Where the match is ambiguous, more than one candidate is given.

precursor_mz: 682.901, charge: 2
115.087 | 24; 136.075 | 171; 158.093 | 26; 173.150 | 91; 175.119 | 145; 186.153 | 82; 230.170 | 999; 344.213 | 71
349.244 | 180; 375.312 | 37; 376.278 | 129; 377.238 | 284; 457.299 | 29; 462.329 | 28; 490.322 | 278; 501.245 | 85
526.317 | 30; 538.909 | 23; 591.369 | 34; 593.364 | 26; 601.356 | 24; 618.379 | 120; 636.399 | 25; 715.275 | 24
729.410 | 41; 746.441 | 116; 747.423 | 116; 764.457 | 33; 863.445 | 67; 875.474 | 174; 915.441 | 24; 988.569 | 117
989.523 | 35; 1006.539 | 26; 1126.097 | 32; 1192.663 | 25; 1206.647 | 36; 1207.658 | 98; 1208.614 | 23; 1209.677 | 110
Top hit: [TMT6plex]-FLEQQNK[TMT6plex] (confidence 0.80)
Assignments:
y1: 376.278
y3: 618.379
y4: 746.441
y6: 988.569
b1: 377.238
b2: 490.322
b4: 747.423
b5: 875.474
b6: 989.523
b3-H2O: 601.356
b4-H2O: 729.410
a1: 349.244
a2: 462.329
a3: 591.369
whole tag: 230.170

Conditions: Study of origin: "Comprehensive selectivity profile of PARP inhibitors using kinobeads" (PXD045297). The specimen is from Homo sapiens. Kinobeads competition pull-down with PARP inhibitors (olaparib, talazoparib, niraparib) in a lysate mix of human cell lines and placenta, in a 9-point dose-response with TMT quantification. The aim is to find kinase off-targets of each inhibitor. Experimental condition: material: lysate mix of HEK293, K-562, HepG2 cells and placenta; method: kinobeads pull-down, TMT labelled. The digesting enzyme was trypsin.